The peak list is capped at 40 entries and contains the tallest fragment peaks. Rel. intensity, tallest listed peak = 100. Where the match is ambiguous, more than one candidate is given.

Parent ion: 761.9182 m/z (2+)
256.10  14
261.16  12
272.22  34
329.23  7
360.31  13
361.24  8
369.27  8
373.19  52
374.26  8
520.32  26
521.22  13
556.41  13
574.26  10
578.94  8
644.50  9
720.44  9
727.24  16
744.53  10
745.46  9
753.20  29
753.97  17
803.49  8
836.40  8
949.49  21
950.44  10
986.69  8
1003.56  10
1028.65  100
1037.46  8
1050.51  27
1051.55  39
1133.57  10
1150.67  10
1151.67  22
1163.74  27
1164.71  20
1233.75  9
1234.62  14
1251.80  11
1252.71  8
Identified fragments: b2 261.16 | y2 272.22 | b3 360.31 | y3 373.19 | y3 isotope 374.26 | y4 520.32 | b5-H2O 556.41 | b5 574.26 | y6 720.44 | precursor-H2O²⁺ 753.20 | b7 803.49 | y8 949.49 | y8 isotope 950.44 | b9 1003.56 | y9 1050.51 | b10-NH3 1133.57 | b10 1150.67 | y10 1163.74 | y10 isotope 1164.71 | b11-H2O 1233.75 | b11-NH3 1234.62 | b11 1251.80 | b11 isotope 1252.71
Hits: {"FLVLTNN(deam)SIFTPR": "favoured", "FLVLTN(deam)NSIFTPR": "outside chance"}
Protein: HAD family hydrolase (H641_05761, U1EXL8)
Location: 42-54
Neutral mass: 1521.822 Da

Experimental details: The analysed material came from Cutibacterium granulosum DSM 20700. The protease used was trypsin. Acquisition: CID on Orbitrap Fusion Lumos. Fragment masses are of low resolution, good to about 0.5 m/z.